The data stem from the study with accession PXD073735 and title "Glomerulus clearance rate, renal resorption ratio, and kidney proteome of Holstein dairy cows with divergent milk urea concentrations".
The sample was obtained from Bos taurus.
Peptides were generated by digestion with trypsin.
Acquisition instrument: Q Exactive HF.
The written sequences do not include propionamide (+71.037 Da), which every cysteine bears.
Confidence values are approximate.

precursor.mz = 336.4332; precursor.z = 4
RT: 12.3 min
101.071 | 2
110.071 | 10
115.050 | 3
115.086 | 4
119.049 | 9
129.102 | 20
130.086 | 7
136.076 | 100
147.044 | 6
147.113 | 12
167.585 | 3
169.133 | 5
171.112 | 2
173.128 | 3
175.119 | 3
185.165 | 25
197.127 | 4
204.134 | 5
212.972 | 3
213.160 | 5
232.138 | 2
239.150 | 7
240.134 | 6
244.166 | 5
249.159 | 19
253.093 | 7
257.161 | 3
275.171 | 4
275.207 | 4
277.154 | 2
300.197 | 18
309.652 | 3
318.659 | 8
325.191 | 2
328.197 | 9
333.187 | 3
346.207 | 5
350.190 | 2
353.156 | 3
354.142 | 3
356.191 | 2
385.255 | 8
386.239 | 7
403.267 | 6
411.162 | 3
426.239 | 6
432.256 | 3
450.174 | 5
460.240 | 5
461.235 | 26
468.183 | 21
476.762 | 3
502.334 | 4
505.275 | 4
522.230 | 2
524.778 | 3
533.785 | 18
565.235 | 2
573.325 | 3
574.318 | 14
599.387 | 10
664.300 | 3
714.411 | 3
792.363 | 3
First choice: YLGGTHDPVQKK 0.99
Chemical formula: C60H95N17O18
Error: -0.3 ppm
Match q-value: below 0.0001
Source protein: Carboxylic ester hydrolase (BREH1, F6RL89)
Organism: Bos taurus
Ion assignments: 147.113 [y1+], 275.207 [y2+], 403.267 [y3+], 502.334 [y4+], 599.387 [y5+], 300.197 [y5++], 714.411 [y6+], 426.239 [y7++], 476.762 [y8++], 505.275 [y9++], 533.785 [y10++], 356.191 [y10+++], 277.154 [b2+], 129.102 [y1-H2O+], 130.086 [y1-NH3+], 385.255 [y3-H2O+], 386.239 [y3-NH3+], 524.778 [y10-H2O++], 249.159 [a2+], 115.050 [int(GG)], 169.133 [int(PV-CO)], 171.112 [int(LG)], 197.127 [int(PV)], 253.093 [int(HD)], 257.161 [int(QK)], 353.156 [int(GGTH)], 354.142 [int(THD)], 411.162 [int(GTHD)], 101.071 [Imm-Q], 110.071 [Imm-H], 136.076 [Imm-Y]